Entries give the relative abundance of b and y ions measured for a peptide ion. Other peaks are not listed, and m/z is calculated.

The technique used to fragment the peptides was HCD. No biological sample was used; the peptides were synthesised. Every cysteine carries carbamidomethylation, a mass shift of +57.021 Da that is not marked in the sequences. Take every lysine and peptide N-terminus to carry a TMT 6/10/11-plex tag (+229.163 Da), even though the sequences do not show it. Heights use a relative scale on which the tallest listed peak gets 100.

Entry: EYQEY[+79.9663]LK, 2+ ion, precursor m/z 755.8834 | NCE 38
[359.213, 100] [b1] | [376.276, 69] [y1] | [522.276, 38] [b2] | [650.335, 36] [b3] | [779.377, 36] [b4]
[489.360, 28] [y2] | [732.389, 19] [y3] | [1022.407, 19] [b5] | [1152.554, 13] [y6] | [861.432, 8] [y4]
[1135.491, 7] [b6]

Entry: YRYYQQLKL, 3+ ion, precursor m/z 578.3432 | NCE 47
[489.360, 100] [y2] | [393.234, 55] [b1] | [275.171, 50] [b2(2+)] | [602.444, 34] [y3] | [566.293, 20] [b6(2+)]
[502.264, 18] [b5(2+)] | [549.335, 16] [b2] | [875.461, 16] [b4] | [1003.520, 16] [b5] | [356.703, 9] [b3(2+)]
[438.234, 9] [b4(2+)] | [730.502, 9] [y4] | [1131.578, 7] [b6] | [132.102, 5] [y1] | [1244.662, 5] [b7]
[622.835, 4] [b7(2+)] | [712.398, 4] [b3]

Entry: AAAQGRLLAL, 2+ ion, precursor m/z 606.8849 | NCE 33
[541.338, 100] [b9(2+)] | [392.735, 82] [b6(2+)] | [505.819, 72] [b8(2+)] | [301.207, 62] [b1] | [372.244, 34] [b2]
[203.139, 28] [y2] | [449.277, 25] [b7(2+)] | [443.282, 24] [b3] | [912.562, 24] [y9] | [571.340, 21] [b4]
[841.525, 12] [y8] | [132.102, 9] [y1] | [642.430, 7] [y6] | [770.488, 6] [y7] | [316.223, 5] [y3]
[628.362, 4] [b5] | [429.307, 1] [y4] | [1010.631, 1] [b8]

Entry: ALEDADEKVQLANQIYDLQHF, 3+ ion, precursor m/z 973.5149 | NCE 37
[973.539, 100] [y14(2+)] | [303.145, 53] [y2] | [779.430, 36] [b10(2+)] | [992.541, 29] [b14(2+)] | [928.512, 24] [b13(2+)]
[835.972, 23] [b11(2+)] | [665.866, 21] [b8(2+)] | [658.361, 20] [b4] | [715.401, 19] [b9(2+)] | [871.490, 19] [b12(2+)]
[1188.128, 16] [b17(2+)] | [844.425, 15] [b6] | [729.398, 12] [b5] | [301.207, 11] [b1] | [414.291, 8] [b2]
[543.334, 7] [b3] | [1049.083, 7] [b15(2+)] | [1130.615, 4] [b16(2+)] | [1244.670, 4] [b18(2+)] | [431.204, 3] [y3]

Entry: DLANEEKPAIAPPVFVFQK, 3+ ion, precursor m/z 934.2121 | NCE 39
[713.901, 100] [b9(2+)] | [376.276, 81] [y1] | [345.197, 70] [b1] | [629.856, 64] [b7(2+)] | [651.403, 58] [y3]
[770.443, 54] [b10(2+)] | [1190.714, 41] [y8] | [504.334, 35] [y2] | [805.961, 34] [b11(2+)] | [897.540, 31] [y5]
[901.446, 25] [b6] | [750.471, 22] [y4] | [529.318, 21] [b3] | [772.404, 21] [b5] | [595.860, 20] [y8(2+)]
[458.281, 19] [b2] | [1093.661, 19] [y7] | [678.382, 17] [b8(2+)] | [643.361, 14] [b4] | [903.014, 10] [b13(2+)]
[1258.704, 10] [b7] | [1426.794, 9] [b9] | [1261.751, 7] [y9] | [1355.757, 6] [b8] | [547.334, 4] [y7(2+)]

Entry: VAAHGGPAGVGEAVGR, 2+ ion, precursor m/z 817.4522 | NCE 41
[400.276, 100] [b2] | [471.313, 78] [b3] | [329.239, 77] [b1] | [1026.533, 56] [y12] | [474.267, 39] [b9(2+)]
[402.246, 35] [y4] | [175.119, 28] [y1] | [608.372, 23] [b4] | [445.756, 20] [b8(2+)] | [616.833, 19] [b12(2+)]
[912.490, 19] [y10] | [969.511, 19] [y11] | [1163.592, 19] [y13] | [665.393, 16] [b5] | [1305.666, 15] [y15]
[552.312, 14] [b11(2+)] | [523.801, 13] [b10(2+)] | [588.310, 13] [y6] | [722.415, 13] [b6] | [582.299, 10] [y13(2+)]
[744.400, 10] [y8] | [232.140, 9] [y2] | [652.351, 8] [b13(2+)] | [1234.629, 8] [y14] | [890.505, 7] [b8]
[947.526, 7] [b9] | [687.378, 6] [y7] | [331.209, 5] [y3] | [531.289, 4] [y5] | [815.437, 3] [y9]

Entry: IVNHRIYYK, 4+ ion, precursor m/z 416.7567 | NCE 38
[376.276, 100] [y1] | [425.266, 65] [b5(2+)] | [343.254, 52] [b1] | [539.339, 41] [y2] | [442.323, 22] [b2]
[554.827, 20] [y6(2+)] | [283.847, 18] [b5(3+)] | [556.366, 17] [b3] | [486.297, 13] [y5(2+)] | [481.809, 12] [b6(2+)]
[611.848, 10] [y7(2+)] | [408.247, 9] [y4(2+)] | [563.340, 8] [b7(2+)] | [702.402, 8] [y3] | [370.220, 6] [y6(3+)]
[347.216, 5] [b4(2+)] | [815.486, 5] [y4] | [693.424, 4] [b4] | [321.541, 2] [b6(3+)] | [661.383, 2] [y8(2+)]

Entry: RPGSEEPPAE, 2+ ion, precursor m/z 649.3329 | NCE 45
[491.761, 100] [b7(2+)] | [316.150, 43] [y3] | [413.203, 42] [y4] | [378.714, 36] [b5(2+)] | [443.235, 25] [b6(2+)]
[386.271, 19] [b1] | [885.463, 19] [b6] | [756.420, 18] [b5] | [219.098, 9] [y2] | [148.060, 6] [y1]
[540.288, 6] [b8(2+)] | [627.378, 4] [b4] | [575.806, 3] [b9(2+)] | [982.516, 2] [b7]

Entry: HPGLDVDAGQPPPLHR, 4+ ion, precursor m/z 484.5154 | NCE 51
[367.229, 100] [b1] | [375.211, 59] [b5(2+)] | [522.315, 34] [y4] | [261.155, 27] [b3(2+)] | [175.119, 26] [y1]
[521.303, 20] [b3] | [619.367, 19] [y5] | [749.414, 16] [b5] | [482.258, 15] [b7(2+)] | [261.661, 9] [y4(2+)]
[716.420, 8] [y6] | [312.178, 7] [y2] | [317.697, 6] [b4(2+)] | [425.262, 6] [y3] | [310.187, 5] [y5(2+)]
[634.387, 4] [b4] | [232.645, 3] [b2(2+)] | [464.282, 3] [b2] | [184.118, 2] [b1(2+)] | [424.745, 2] [b6(2+)]
[963.510, 2] [b7]

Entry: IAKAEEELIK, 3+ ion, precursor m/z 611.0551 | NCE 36
[615.361, 100] [b7(2+)] | [671.903, 76] [b8(2+)] | [744.956, 69] [y9(2+)] | [376.276, 52] [y1] | [486.318, 49] [b5(2+)]
[728.445, 44] [b9(2+)] | [550.839, 41] [b6(2+)] | [489.360, 37] [y2] | [602.444, 33] [y3] | [343.254, 27] [b1]
[731.486, 23] [y4] | [860.529, 22] [y5] | [386.278, 19] [b3(2+)] | [709.437, 16] [y8(2+)] | [1060.609, 16] [y7]
[421.797, 12] [b4(2+)] | [989.572, 12] [y6] | [414.291, 11] [b2] | [1229.714, 8] [b7] | [1342.798, 7] [b8]
[1455.882, 4] [b9] | [771.549, 2] [b3] | [1100.672, 2] [b6]

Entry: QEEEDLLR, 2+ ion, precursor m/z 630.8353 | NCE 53
[175.119, 100] [y1] | [358.229, 34] [b1] | [487.271, 28] [b2] | [401.287, 27] [y3] | [616.314, 17] [b3]
[860.383, 15] [b5] | [288.203, 8] [y2] | [745.357, 8] [b4] | [516.314, 3] [y4] | [645.357, 2] [y5]
[774.399, 1] [y6]